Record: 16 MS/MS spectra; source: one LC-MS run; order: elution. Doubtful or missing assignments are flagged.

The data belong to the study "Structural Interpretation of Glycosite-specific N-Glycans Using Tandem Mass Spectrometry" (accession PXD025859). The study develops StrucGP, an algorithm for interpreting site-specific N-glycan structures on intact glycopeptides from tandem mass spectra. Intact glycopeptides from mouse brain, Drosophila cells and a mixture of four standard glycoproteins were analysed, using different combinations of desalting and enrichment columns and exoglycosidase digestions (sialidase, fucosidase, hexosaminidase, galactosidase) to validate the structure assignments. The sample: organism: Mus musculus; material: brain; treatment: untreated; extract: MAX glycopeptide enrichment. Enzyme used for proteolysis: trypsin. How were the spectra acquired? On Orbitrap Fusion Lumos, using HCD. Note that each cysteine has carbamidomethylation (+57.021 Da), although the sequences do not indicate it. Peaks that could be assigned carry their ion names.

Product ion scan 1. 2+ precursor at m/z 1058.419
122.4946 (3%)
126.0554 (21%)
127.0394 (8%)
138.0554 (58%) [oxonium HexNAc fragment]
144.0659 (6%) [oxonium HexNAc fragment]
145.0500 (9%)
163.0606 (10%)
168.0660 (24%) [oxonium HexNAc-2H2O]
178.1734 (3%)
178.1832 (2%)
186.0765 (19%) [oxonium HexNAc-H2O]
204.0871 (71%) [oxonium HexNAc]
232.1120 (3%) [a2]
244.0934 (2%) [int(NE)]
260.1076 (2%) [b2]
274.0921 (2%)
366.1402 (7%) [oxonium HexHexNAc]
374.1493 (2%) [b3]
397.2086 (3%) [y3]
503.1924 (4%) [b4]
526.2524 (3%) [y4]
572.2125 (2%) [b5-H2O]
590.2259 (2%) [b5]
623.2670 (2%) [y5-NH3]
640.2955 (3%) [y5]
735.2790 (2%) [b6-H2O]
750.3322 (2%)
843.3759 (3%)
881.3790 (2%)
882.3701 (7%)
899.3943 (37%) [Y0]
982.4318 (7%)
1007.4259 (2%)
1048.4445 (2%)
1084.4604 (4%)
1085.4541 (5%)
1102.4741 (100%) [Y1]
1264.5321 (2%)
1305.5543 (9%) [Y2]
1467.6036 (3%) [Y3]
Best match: CVNESYK, glycosylated (about 1216 Da of glycan, composition uncertain)
Confidence: probable, 90%

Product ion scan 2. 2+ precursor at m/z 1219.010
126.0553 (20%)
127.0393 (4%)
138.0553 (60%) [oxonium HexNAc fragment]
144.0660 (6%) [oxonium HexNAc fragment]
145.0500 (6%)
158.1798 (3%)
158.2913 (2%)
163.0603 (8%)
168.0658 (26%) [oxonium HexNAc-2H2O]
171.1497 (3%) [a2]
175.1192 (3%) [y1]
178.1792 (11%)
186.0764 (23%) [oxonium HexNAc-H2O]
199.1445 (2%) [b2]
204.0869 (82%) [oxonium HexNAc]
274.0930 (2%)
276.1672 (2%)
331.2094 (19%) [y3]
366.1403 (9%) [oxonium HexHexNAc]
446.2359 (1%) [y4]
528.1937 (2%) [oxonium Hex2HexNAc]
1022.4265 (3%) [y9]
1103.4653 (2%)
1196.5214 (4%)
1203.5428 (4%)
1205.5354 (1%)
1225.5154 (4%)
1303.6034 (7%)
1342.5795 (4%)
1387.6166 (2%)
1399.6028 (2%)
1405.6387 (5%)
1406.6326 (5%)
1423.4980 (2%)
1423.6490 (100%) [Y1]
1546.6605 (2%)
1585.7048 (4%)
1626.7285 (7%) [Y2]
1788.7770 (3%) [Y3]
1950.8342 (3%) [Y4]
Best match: VVSNNCTDGVR carrying about 1216 Da of N-glycan of unsettled composition
Confidence: probable, 90%

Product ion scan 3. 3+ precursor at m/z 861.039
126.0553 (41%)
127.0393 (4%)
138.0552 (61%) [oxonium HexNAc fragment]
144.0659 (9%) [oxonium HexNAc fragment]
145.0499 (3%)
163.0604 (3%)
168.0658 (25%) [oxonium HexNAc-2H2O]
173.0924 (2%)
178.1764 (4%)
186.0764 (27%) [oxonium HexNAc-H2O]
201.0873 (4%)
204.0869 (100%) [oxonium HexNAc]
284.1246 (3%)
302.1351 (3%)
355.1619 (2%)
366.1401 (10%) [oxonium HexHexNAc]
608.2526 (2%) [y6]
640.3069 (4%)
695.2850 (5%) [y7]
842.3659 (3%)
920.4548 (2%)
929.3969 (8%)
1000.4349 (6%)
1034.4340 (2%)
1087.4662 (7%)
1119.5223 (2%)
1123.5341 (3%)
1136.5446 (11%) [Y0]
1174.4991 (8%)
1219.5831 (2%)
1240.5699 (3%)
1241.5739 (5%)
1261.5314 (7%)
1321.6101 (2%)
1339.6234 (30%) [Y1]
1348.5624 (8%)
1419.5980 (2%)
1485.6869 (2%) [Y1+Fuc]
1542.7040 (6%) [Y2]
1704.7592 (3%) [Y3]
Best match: ITNISSDDSGK with an N-glycan of about 1445 Da, composition not settled
Confidence: probable, 90%

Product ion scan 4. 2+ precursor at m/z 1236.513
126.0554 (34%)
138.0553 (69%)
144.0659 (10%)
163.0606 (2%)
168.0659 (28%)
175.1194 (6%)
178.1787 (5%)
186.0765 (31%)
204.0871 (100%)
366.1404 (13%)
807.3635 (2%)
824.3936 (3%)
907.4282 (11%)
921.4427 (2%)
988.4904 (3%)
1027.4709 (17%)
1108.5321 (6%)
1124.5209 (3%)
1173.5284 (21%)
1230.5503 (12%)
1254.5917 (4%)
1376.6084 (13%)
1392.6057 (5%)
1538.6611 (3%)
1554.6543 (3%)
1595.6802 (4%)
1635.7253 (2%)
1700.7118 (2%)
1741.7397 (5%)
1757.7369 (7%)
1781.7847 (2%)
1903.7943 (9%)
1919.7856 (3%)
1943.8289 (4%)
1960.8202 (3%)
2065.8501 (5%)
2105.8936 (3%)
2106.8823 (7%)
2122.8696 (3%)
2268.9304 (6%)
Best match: unassigned

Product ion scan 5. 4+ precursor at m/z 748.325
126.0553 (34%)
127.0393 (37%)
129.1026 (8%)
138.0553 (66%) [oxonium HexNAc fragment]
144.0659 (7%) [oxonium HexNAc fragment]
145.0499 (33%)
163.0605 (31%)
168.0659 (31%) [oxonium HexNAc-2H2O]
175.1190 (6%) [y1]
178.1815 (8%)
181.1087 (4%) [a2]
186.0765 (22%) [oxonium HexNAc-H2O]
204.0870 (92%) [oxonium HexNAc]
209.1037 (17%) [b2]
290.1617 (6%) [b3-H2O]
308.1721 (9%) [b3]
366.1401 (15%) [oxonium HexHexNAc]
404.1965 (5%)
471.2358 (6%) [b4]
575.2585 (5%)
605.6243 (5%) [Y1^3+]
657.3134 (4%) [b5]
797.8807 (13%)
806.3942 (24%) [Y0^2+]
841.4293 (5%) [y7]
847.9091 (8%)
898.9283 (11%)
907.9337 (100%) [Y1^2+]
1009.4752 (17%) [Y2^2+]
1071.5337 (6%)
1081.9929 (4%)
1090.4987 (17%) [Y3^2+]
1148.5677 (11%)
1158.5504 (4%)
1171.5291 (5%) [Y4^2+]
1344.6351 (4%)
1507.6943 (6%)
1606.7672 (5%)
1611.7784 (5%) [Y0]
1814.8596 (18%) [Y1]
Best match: HAVYWNSSNQHLR with an N-glycan of about 1379 Da, composition not settled
Confidence: probable, 90%

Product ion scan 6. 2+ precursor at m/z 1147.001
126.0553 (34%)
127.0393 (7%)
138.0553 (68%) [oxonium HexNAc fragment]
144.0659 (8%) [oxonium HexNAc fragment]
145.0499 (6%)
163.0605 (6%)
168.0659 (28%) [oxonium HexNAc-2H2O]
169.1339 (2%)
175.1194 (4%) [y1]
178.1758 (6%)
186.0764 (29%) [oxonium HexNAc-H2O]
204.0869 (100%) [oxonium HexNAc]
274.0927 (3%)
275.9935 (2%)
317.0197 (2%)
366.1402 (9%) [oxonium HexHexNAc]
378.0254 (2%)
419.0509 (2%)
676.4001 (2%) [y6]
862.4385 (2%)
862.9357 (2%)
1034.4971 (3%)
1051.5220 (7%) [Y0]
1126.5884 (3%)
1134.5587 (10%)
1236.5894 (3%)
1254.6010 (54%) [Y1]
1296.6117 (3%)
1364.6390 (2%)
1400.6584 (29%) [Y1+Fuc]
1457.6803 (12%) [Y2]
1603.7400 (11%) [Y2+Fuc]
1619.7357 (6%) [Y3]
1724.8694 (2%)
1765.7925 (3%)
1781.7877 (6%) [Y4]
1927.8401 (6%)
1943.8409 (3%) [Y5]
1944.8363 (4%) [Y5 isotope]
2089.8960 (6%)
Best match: TCNSSLTLR plus an N-glycan near 1241 Da; its composition is open
Confidence: probable, 90%

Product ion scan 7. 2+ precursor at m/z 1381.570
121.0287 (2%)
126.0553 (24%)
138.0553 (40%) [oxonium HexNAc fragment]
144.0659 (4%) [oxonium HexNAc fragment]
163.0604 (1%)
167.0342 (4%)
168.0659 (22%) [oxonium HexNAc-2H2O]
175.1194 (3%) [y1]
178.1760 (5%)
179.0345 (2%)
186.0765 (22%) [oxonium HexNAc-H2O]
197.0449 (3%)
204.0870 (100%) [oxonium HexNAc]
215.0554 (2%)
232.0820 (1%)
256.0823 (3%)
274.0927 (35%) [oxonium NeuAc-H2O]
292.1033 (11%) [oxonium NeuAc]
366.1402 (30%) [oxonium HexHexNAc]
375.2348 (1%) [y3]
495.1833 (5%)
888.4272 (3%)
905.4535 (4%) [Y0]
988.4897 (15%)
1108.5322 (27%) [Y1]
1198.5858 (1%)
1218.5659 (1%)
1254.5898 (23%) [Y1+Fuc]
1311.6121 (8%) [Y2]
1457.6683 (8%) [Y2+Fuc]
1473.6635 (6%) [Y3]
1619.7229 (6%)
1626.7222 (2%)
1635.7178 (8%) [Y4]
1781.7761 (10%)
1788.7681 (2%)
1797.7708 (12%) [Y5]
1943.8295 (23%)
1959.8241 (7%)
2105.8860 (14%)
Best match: AMDNVTVR carrying about 1857 Da of N-glycan of unsettled composition
Confidence: probable, 90%

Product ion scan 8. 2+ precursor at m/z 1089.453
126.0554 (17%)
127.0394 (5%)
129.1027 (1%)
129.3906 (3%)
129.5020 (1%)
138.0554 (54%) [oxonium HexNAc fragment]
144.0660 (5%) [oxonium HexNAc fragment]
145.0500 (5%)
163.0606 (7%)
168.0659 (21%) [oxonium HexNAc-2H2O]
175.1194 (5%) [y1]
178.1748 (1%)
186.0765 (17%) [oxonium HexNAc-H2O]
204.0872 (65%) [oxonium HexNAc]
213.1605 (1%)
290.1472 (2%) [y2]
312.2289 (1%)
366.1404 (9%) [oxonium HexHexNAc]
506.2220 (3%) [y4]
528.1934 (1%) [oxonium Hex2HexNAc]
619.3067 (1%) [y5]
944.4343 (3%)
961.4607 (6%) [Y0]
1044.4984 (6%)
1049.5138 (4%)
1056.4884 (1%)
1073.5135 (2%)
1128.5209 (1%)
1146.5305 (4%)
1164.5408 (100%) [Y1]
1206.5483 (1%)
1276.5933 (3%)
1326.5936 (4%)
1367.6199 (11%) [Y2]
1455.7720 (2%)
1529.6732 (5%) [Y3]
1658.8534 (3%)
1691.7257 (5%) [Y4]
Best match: DLNISEDR with an N-glycan of about 1216 Da, composition not settled
Confidence: probable, 90%

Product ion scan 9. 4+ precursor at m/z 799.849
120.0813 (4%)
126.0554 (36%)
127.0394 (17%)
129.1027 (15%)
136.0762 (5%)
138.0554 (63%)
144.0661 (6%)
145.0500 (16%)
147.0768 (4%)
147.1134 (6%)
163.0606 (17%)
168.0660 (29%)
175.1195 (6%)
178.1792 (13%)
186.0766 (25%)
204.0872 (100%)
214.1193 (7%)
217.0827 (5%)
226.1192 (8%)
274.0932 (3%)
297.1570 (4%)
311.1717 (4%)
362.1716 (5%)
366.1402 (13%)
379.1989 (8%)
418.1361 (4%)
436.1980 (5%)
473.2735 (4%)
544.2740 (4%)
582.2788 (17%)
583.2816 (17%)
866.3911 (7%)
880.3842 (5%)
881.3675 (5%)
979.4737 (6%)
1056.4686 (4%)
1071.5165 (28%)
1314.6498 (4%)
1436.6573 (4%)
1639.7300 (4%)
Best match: no reliable match

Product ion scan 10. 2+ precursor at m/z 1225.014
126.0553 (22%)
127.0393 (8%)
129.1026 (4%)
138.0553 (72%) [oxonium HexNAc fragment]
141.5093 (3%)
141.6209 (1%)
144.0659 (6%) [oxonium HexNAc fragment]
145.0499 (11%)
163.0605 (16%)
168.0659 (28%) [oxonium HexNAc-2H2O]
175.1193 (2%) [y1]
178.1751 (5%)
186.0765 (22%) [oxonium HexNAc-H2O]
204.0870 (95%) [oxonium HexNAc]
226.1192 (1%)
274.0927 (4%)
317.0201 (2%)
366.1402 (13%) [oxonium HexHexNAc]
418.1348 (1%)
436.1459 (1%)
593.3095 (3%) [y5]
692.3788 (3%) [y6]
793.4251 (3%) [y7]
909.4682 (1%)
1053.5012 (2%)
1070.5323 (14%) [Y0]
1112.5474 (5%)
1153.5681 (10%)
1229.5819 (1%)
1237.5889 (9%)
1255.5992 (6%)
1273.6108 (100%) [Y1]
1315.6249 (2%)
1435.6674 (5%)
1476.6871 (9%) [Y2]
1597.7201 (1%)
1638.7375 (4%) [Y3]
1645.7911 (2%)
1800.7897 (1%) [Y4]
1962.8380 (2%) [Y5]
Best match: N[Glycan:HexNAc2Hex6]YTVVMSTR
Confidence: probable, 90%
Mods: an N-glycan of composition HexNAc2Hex6 on N1
Elemental formula: C97H161N15O55S
Intensity explained: 75%
Cleavages seen: 4 of 8
Organism: Mus musculus

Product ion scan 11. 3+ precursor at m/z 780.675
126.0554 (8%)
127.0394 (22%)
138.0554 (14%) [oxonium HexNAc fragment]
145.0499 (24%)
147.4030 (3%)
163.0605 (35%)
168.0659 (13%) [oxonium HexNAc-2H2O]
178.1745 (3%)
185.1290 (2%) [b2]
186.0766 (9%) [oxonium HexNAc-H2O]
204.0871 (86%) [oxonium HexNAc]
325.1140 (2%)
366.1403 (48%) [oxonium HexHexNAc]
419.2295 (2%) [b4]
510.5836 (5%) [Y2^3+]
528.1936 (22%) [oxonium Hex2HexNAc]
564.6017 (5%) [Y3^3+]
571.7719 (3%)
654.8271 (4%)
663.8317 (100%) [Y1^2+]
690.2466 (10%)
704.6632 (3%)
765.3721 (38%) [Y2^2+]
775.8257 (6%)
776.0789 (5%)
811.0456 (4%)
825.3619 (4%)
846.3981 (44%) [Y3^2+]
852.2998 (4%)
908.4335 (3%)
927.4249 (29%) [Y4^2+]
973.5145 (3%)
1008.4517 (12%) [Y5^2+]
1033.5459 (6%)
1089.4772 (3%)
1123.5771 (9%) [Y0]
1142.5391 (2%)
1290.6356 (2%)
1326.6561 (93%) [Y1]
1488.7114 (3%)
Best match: LAYATIN[Glycan:HexNAc2Hex5]DSR
Confidence: probable, 90%
Mods: an N-glycan of composition HexNAc2Hex5 on N7
Elemental formula: C94H154N16O52
Intensity explained: 77%
Cleavages seen: 2 of 9

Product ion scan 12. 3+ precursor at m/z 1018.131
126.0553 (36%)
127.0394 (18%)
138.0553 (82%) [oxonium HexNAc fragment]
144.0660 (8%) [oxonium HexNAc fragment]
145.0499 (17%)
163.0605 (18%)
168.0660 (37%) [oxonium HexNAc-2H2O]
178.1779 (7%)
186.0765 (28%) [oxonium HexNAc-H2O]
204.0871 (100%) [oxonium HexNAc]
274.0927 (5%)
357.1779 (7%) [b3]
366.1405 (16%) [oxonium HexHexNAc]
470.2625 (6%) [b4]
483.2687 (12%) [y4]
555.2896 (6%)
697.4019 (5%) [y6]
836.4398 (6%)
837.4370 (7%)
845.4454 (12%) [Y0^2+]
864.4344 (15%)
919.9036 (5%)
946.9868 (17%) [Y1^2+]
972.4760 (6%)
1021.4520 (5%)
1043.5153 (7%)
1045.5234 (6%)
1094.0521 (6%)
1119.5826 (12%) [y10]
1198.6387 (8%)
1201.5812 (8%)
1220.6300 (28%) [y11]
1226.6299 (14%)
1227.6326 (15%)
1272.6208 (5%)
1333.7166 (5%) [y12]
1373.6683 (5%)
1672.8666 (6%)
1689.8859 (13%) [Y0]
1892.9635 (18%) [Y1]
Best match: LENITTGTYTIHAQK with an N-glycan of about 1362 Da, composition not settled
Confidence: probable, 90%

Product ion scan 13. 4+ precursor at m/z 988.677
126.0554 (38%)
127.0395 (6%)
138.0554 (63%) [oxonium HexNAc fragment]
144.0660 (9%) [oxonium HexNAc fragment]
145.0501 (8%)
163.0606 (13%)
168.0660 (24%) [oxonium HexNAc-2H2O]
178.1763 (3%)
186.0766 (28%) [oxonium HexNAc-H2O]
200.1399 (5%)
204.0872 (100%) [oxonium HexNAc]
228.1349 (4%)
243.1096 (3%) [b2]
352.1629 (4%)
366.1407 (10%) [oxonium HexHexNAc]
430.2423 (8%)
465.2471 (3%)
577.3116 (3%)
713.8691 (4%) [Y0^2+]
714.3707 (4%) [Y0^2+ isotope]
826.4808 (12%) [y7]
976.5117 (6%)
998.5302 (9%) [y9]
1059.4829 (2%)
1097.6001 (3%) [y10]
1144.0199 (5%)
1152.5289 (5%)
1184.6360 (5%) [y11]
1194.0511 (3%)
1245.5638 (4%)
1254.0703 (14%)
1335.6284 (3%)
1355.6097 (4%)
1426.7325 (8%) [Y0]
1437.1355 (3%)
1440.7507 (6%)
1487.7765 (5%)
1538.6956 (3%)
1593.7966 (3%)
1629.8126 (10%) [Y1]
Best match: NQSVGDPNVDLIR, glycosylated (about 2524 Da of glycan, composition uncertain), taking the precursor as the M+1 isotope peak
Confidence: probable, 90%

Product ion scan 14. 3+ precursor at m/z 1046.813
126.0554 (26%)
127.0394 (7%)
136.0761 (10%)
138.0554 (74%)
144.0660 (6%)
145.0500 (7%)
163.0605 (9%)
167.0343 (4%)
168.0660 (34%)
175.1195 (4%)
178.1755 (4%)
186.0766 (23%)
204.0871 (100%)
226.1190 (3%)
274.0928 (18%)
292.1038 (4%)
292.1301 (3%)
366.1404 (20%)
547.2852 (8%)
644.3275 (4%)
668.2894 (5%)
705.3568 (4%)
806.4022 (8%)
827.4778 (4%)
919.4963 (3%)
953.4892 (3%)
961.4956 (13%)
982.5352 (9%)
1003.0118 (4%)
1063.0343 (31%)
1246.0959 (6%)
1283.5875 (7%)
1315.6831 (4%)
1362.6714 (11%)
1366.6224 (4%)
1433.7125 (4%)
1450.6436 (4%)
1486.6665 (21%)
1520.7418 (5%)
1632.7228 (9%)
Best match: no reliable match

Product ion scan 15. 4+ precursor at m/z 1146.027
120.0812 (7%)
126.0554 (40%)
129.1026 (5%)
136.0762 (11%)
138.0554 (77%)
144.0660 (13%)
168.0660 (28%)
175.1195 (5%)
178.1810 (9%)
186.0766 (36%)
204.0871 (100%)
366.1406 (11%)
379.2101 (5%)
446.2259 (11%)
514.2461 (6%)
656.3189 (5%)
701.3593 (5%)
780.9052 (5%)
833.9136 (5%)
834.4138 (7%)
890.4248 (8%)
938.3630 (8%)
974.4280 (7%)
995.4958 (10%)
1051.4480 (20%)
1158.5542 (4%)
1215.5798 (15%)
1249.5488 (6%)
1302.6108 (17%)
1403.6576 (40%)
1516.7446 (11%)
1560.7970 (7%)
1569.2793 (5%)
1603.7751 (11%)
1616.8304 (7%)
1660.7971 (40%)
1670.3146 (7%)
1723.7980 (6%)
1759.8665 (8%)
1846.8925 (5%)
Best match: no peptide assigned

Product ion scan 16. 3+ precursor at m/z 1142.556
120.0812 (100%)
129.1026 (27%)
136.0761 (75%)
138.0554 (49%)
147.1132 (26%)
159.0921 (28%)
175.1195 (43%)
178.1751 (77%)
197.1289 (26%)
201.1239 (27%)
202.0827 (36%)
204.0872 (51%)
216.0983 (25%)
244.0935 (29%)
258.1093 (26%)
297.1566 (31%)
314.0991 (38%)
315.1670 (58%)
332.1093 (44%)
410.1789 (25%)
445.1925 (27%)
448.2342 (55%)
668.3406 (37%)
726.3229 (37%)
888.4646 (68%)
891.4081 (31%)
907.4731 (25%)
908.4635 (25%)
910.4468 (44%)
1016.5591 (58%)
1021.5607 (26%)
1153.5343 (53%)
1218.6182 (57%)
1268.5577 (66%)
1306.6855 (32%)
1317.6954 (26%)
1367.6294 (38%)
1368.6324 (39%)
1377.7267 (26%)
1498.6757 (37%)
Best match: not identified